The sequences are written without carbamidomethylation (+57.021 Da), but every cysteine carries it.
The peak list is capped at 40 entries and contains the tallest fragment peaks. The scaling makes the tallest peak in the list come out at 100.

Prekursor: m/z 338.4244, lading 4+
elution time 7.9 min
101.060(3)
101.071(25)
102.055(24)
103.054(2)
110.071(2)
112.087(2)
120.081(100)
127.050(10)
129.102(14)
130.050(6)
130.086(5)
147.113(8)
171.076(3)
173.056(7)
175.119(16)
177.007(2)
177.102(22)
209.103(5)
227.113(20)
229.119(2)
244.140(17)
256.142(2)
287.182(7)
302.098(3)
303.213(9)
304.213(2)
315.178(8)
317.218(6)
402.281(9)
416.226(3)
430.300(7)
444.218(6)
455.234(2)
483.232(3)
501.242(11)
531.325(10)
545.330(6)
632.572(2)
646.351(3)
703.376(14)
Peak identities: 175.12: y1 +R; 303.21: y2 +K; 402.28: y3 +V; 531.33: y4 +E; 646.35: y5 +D; 703.38: y6 +G; 244.14: b2 +SR; 315.18: b3 +A; 444.22: b4 +E; 501.24: b5 +G; 227.11: b2-NH3; 483.23: b5-H2O; 287.18: a3; 416.23: a4; 173.06: int GD; 229.12: int EV; 302.10: int GDE; 102.06: imm E; 112.09: imm R-NH3; 120.08: imm F
Possible sequences:
* SRAEGFGDEVKR, 99%
Modified residues: none
Chemical formula: C56H91N19O20
Calculated mass: 1349.6688 Da
Precursor error: -0.2 ppm
Intensity explained: 67%
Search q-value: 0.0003
Taxon: Helicobacter pylori

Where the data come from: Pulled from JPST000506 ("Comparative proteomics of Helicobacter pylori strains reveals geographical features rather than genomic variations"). Cleavage enzyme: trypsin.